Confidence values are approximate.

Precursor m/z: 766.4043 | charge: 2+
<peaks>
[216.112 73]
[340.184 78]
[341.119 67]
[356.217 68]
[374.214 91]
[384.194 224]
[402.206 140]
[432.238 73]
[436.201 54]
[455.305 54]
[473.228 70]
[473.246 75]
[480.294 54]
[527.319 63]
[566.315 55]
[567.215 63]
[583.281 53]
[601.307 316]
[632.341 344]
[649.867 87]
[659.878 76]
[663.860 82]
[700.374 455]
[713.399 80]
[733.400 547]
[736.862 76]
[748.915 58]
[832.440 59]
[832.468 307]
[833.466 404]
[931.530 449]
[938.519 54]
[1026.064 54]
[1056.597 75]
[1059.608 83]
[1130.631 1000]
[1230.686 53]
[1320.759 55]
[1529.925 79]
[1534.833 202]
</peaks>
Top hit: [+57.0215]-ASSVAQVVTSLQER
Match confidence: 35%
Other candidates: anything else (65%)
Annotation: 632.341 y5, 733.400 y6, 832.440 y7, 931.530 y8, 1059.608 y9, 1130.631 y10, 402.206 b4, 473.228 b5, 601.307 b6, 700.374 b7, 649.867 y12-H2O^2, 384.194 b4-H2O, 583.281 b6-H2O

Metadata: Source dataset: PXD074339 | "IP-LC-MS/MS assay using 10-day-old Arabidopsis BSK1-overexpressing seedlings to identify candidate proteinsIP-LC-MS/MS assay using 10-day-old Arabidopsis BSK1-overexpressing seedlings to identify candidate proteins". In terms of species, the sample is from Arabidopsis thaliana. Recorded for this sample: material: seedlings; time: 10 days; extract: anti-GFP immunoprecipitation. Digestion: trypsin. Which instrument and fragmentation? timsTOF Pro and CID.